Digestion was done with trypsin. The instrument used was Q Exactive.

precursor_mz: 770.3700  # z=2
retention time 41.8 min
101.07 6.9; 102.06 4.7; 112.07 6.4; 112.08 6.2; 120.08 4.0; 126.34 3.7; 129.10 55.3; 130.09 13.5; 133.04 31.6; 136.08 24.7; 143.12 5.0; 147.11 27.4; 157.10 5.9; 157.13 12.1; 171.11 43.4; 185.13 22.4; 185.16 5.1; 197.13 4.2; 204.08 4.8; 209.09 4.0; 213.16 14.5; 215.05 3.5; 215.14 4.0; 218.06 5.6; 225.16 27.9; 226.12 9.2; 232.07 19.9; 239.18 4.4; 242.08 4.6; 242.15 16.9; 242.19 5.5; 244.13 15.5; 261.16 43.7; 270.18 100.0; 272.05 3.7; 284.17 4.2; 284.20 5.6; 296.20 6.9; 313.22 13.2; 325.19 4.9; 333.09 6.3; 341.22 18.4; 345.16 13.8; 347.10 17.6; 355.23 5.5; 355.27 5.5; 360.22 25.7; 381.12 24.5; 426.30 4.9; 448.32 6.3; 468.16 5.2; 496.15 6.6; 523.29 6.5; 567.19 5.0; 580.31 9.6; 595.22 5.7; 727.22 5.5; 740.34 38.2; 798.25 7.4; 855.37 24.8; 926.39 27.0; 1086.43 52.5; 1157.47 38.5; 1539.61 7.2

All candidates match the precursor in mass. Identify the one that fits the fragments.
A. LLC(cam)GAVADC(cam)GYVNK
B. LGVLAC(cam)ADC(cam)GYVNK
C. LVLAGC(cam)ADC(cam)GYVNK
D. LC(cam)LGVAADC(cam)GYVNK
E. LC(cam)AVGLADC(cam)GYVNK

The peptide is LGVLAC(cam)ADC(cam)GYVNK (B). Looking at matched b and y ions, we get 8 for A, 12 for B, 10 for C, 8 for D and 9 for E.

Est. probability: 99%
Ion assignments: y1 (147.11), y2 (261.16), y3 (360.22), y4 (523.29), y5 (580.31), y6 (740.34), y7 (855.37), y8 (926.39), y9 (1086.43), y10 (1157.47), b2 (171.11), b3 (270.18), y1-H2O (129.10), y1-NH3 (130.09), y2-NH3 (244.13), a2 (143.12), a3 (242.19), internal GV (157.10), internal LA-CO (157.13), internal LA (185.13), internal VL-CO (185.16), internal AC(cam)-CO (204.08), internal VL (213.16), internal C(cam)G (218.06), internal AC(cam) (232.07), internal VLA (284.20), internal DC(cam)G (333.09), internal GVLA (341.22), internal LAC(cam) (345.16), internal C(cam)AD (347.10), internal C(cam)GY (381.12), immonium C(cam) (133.04), immonium Y (136.08)